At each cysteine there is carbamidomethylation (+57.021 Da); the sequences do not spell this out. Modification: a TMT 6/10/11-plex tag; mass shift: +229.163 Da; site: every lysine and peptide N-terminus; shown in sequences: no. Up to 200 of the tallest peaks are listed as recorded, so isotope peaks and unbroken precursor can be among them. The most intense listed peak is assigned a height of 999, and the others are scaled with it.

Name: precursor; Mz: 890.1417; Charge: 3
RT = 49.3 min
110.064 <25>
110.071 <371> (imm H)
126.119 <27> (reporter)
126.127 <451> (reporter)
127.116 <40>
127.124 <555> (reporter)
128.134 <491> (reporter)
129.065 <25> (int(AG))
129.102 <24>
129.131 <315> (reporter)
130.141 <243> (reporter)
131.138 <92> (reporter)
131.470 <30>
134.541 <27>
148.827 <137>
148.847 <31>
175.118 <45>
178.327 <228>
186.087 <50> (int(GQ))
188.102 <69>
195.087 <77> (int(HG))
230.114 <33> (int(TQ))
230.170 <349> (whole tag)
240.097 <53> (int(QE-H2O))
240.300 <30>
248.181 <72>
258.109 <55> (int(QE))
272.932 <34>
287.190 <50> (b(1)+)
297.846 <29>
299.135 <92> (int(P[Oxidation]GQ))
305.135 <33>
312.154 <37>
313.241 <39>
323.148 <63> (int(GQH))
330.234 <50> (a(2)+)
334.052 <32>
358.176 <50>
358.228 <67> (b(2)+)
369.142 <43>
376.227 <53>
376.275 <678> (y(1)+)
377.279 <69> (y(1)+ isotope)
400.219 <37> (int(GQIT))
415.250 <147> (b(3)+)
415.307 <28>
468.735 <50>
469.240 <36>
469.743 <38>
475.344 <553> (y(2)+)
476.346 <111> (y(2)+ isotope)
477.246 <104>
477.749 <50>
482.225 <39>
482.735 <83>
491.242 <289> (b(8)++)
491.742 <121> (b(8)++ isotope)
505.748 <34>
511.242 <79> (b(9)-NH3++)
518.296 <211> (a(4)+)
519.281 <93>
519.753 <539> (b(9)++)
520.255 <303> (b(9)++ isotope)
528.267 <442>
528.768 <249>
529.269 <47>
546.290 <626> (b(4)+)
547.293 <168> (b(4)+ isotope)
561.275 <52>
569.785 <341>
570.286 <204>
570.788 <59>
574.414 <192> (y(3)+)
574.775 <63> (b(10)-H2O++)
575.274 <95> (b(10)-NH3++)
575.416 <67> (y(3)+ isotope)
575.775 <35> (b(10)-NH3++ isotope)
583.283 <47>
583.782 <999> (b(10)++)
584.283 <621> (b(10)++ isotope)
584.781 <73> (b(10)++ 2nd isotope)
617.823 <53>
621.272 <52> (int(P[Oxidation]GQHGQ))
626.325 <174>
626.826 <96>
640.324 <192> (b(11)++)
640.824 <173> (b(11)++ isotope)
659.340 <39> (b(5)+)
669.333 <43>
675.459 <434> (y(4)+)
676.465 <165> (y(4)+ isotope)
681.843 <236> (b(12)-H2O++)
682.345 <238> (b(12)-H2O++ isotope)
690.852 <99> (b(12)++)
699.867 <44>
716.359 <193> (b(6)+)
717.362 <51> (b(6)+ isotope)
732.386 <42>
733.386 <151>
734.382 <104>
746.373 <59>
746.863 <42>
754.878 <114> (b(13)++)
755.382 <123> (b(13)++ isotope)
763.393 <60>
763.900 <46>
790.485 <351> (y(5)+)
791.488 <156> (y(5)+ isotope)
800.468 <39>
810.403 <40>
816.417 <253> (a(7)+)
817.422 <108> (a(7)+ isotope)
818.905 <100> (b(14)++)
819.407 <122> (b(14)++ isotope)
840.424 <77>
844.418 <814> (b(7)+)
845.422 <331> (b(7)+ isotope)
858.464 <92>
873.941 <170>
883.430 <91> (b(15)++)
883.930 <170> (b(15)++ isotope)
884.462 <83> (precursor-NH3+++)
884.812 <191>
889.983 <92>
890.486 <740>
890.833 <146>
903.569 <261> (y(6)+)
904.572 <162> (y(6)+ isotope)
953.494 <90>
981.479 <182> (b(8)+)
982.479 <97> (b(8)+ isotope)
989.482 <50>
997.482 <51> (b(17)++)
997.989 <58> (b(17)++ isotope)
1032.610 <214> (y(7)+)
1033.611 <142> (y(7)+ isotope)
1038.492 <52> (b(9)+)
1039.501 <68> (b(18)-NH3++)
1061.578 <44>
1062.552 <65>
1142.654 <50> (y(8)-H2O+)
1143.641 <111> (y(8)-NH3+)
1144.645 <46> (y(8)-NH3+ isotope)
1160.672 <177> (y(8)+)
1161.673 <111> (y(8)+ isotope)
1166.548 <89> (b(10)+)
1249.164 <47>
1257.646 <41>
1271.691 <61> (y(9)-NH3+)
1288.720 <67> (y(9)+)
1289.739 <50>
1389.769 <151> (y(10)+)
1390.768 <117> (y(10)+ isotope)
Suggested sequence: GAGMP[Oxidation]GQHGQITQQELDTVVK (80%); or GAGM[Oxidation]PGQHGQITQQELDTVVK (20%)
The fragments leave the site open.
Protein: Protein ERGIC-53 (LMAN1, P49257); Protein positions: 374-394; Measured neutral mass: 2667.403 Da

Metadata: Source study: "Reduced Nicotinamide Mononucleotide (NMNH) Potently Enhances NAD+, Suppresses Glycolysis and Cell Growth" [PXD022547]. The sample was obtained from Homo sapiens. Sample conditions: material: cultured cells. Protein digestion was performed with trypsin. Acquired on Orbitrap Fusion Lumos with HCD.